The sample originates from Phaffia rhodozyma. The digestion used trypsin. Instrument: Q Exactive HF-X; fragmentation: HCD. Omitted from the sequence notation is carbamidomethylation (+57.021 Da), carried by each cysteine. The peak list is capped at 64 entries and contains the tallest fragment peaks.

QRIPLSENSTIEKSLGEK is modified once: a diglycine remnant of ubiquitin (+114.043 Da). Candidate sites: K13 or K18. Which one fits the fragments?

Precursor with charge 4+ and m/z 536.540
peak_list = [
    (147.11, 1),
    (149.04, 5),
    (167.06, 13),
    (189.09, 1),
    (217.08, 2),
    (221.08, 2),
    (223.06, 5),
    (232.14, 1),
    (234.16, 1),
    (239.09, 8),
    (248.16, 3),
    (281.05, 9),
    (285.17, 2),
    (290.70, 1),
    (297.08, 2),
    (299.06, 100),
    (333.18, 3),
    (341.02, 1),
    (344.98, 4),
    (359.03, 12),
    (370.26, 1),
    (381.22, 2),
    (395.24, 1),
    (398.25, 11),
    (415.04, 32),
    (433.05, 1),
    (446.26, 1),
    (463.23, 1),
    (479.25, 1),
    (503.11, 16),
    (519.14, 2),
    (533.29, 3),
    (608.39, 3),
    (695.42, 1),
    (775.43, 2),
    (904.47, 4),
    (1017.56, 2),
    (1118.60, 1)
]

K13 accounts for y3 at 333.18, y4 at 446.26 and y5 at 533.29, which K18 cannot do. The peptide is QRIPLSENSTIEK(gg)SLGEK, with the modification on K13.

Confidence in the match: high, 99%
Labelled peaks: 147.11: y1 | 248.16: b4²⁺ | 285.17: b2 | 333.18: y3 | 370.26: a3 | 381.22: b3-NH3 | 398.25: b3 | 446.26: y4 | 533.29: y5 | 608.39: b5 | 695.42: b6 | 775.43: y6 | 904.47: y7 | 1017.56: y8 | 1118.60: y9